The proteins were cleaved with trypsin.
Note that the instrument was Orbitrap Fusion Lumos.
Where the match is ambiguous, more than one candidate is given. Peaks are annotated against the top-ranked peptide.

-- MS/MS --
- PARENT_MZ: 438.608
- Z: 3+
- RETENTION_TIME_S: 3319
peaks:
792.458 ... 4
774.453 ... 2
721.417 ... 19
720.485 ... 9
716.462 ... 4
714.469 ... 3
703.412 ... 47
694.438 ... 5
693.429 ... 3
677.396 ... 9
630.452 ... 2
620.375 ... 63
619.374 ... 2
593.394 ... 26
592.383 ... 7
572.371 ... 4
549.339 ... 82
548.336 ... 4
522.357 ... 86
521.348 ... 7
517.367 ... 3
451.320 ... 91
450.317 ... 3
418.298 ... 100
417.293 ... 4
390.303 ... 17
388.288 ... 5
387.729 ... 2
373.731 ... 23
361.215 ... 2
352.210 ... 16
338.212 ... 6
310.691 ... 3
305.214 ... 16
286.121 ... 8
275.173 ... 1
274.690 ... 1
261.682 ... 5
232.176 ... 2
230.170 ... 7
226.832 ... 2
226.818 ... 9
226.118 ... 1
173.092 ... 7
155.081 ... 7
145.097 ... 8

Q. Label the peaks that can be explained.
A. y1 at 451.320, y2 at 522.357, y2^2 at 261.682, y3 at 593.394, y4 at 694.438, b1 at 418.298, b2 at 549.339, b3 at 620.375, b4 at 721.417, b5 at 792.458, b4-18 at 703.412, b5-18 at 774.453, a1 at 390.303, a2 at 521.348, a3 at 592.383, a4 at 693.429, internal AT-28 at 145.097, internal AT-18 at 155.081, internal AT at 173.092, whole tag at 305.214

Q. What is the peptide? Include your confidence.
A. (tmtpro)-IMATAAK(tmtpro)
Confidence: 99%

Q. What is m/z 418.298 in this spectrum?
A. The ion b1 gives the peak at m/z 418.298; it corresponds to the first residue (I), charge 1+.